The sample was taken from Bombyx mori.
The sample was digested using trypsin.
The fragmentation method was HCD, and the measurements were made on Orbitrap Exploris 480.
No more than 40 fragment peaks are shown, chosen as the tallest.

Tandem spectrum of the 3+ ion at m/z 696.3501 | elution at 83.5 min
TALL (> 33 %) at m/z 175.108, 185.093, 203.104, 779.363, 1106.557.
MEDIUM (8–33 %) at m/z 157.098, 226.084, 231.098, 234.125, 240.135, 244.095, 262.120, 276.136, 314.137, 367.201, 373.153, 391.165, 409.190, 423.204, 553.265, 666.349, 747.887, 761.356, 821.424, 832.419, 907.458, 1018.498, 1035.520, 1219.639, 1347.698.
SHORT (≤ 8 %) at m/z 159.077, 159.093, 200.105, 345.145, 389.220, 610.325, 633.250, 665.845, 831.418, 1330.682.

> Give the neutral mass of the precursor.
In daltons, 2086.028, from (m/z − 1.00728) × 3.

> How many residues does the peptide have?
18 amino acid residues.

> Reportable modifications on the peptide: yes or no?
No, nothing to report.

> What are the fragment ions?
367.201 y3+, 553.265 y5+, 779.363 y7+, 907.458 y8+, 1035.520 y9+, 1106.557 y10+, 1219.639 y11+, 610.325 y11++, 1347.698 y12+, 747.887 y13++, 821.424 y14++, 203.104 b2+, 761.356 y7-H2O+, 1018.498 y9-NH3+, 1330.682 y12-NH3+, 665.845 y12-NH3++, 185.093 b2-H2O+, 314.137 b3-H2O+, 175.108 a2+, 200.105 int(AQ), 226.084 int(EN-H2O), 231.098 int(TE), 234.125 int(NF-CO), 244.095 int(EN), 262.120 int(NF), 276.136 int(FQ), 345.145 int(TEN), 373.153 int(ENF-H2O), 389.220 int(FQL), 391.165 int(ENF), 409.190 int(NFF), 423.204 int(FFQ), 666.349 y12-NH3++ 13C

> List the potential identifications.
TTENFFQLAQKPEGEGYK
How sure: 90%

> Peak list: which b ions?
b2.

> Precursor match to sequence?
Calculation gives m/z 696.3409, hence an error of +13.3 ppm.

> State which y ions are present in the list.
y3, y5, y7, y8, y9, y10, y11, y12, y13 and y14.

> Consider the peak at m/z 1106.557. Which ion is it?
m/z: 1106.557 | Ion: y10+ | Description: the last 10 residues (AQKPEGEGYK), charge 1+